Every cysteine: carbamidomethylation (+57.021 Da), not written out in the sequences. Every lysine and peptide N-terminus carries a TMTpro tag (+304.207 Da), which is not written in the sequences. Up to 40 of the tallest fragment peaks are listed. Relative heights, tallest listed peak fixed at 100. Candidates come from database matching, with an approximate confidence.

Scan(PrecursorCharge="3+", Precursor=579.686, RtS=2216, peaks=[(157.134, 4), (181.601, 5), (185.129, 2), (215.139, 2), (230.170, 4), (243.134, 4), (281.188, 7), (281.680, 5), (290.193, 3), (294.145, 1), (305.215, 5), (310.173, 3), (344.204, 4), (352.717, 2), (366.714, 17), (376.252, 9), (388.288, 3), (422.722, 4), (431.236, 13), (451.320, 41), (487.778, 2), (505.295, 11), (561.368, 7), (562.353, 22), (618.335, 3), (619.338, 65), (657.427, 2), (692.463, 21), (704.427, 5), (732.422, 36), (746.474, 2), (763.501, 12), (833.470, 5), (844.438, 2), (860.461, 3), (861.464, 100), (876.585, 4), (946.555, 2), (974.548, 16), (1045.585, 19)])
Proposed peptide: AENLELAIQK (prob. 99%)
Formula: C65[13C]14H135N15[15N]4O23
Share of listed intensity explained: 85%
Backbone bonds with an ion: 9 of 9
Protein: Paladin (Pald1, P70261)
Position in protein: 204-213
Neutral mass: 1736.036 Da
Fragment assignments:
451.320 y1
290.193 y2²⁺
692.463 y3
763.501 y4
876.585 y5
376.252 b1
505.295 b2
619.338 b3
732.422 b4
861.464 b5
974.548 b6
1045.585 b7
561.368 y2-H2O
562.353 y2-NH3
281.680 y2-NH3²⁺
746.474 y4-NH3
844.438 b5-NH3
704.427 a4
833.470 a5
946.555 a6
157.134 int(LA-CO)
185.129 int(LA)
215.139 int(LE-CO)
243.134 int(LE)
305.215 intact tag

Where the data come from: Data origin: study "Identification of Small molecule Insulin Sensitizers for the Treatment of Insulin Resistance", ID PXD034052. Sample source (organism): Mus musculus. Reduction, alkylation, SP3 cleanup, trypsin/Lys-C digestion, TMTpro-16plex labelling, pooling, basic pH reverse-phase fractionation (24 fractions, 12 analysed), stage-tip desalting, LC-MS/MS on Orbitrap Eclipse. Conditions of this sample: multiplex: pooled TMTpro-16plex channels of mixed experimental conditions. Digestion protease: trypsin. Instrument: Orbitrap Eclipse (fragmentation by HCD).